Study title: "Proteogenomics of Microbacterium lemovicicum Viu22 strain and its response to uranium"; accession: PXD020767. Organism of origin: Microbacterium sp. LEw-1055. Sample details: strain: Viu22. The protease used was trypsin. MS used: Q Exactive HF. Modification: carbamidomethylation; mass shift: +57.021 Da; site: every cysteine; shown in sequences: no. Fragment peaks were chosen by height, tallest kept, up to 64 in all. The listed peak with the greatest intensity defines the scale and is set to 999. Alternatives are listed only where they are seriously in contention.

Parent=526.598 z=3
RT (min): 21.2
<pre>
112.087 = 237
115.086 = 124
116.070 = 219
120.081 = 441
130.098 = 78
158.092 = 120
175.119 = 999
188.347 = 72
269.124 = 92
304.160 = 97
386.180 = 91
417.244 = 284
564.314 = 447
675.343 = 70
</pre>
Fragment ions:
175.119	y1
304.160	y2
417.244	y3
564.314	y4
386.180	b4
158.092	y1-NH3
675.343	y5-NH3
112.087	imm R-NH3
120.081	imm F
Peptide candidates:
1) GGRDREQSQFLER	fairly confident, 90%
PTMs: none | Theoretical neutral mass: 1576.7706 Da | Matched intensity: 83% | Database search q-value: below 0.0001 | Neutral mass: 1576.772 Da | Order not shown by the fragments: G1-D4, R5-Q9